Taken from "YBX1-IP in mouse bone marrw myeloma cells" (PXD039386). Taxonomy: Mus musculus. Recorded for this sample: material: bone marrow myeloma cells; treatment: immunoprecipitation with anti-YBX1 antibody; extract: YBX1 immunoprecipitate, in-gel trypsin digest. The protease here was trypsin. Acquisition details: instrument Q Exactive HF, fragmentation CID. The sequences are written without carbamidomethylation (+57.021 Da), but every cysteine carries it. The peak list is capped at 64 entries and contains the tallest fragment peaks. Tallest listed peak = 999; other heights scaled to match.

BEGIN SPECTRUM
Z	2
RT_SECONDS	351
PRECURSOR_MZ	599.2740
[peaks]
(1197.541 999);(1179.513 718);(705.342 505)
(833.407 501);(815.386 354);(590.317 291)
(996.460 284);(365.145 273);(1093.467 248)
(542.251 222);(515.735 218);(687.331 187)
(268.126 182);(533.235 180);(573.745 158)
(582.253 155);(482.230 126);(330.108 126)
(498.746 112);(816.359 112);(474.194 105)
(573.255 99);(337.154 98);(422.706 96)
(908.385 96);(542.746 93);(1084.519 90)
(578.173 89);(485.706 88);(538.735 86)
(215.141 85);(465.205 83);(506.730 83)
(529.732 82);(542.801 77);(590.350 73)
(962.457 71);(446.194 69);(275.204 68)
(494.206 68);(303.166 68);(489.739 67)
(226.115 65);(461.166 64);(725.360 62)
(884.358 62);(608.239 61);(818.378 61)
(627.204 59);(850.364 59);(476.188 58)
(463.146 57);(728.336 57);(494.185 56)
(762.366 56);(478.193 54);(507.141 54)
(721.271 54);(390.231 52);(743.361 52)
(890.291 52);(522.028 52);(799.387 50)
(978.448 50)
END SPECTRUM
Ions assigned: 275.204: y2, 337.154: a3, 365.145: b3, 390.231: y3, 478.193: internal-YQDA, 489.739: y8-H2O(2+), 494.185: internal-SYQD, 542.251: y9(2+), 590.317: y5, 608.239: b5, 687.331: y6-H2O, 705.342: y6, 815.386: y7-H2O, 816.359: y7-NH3, 833.407: y7, 978.448: y8-H2O, 996.460: y8, 1197.541: p
Proposed sequence: NSYQDAEDKK, probability 0.99
Modifications: none | Elemental formula: C49H76N14O21 | Calculated monoisotopic mass: 1196.5309 Da | Share of listed intensity explained: 47% | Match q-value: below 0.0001 | Species: Mus musculus | Observed mass: 1196.533 Da | Order taken from the database: A6-E7